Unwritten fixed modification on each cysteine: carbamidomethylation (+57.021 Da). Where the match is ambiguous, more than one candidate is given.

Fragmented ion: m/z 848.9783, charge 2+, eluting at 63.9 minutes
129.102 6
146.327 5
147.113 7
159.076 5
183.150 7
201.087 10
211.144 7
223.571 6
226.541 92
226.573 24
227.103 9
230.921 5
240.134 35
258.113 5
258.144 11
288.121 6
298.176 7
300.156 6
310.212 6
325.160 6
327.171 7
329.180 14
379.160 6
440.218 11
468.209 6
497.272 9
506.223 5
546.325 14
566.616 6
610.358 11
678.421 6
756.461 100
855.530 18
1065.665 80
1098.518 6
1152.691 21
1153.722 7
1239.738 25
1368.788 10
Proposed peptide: GTVAESSPIVPISAQLK (prob. 99%)
Precursor error: +0.8 ppm
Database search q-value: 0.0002
Order not shown by the fragments: G1-T2, P8-I9, P11-I12, S13-L16
Peak annotations:
- 129.102: y1-H2O
- 147.113: y1
- 159.076: b2
- 183.150: PI-CO internal
- 201.087: AE internal
- 211.144: PI internal
- 240.134: b3-H2O
- 258.144: b3
- 288.121: AES internal
- 298.176: SPI internal
- 300.156: VAE internal
- 310.212: PIV internal
- 329.180: b4
- 440.218: b5-H2O
- 497.272: PISAQ internal
- 546.325: y5
- 610.358: PISAQL internal
- 756.461: y7
- 855.530: y8
- 1065.665: y10
- 1152.691: y11
- 1239.738: y12
- 1368.788: y13

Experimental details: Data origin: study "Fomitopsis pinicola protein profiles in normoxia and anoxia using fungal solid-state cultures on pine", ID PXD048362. The sample analysed here came from Fomitopsis pinicola. The proteins were cleaved with trypsin. Note that the instrument was Orbitrap Exploris 480.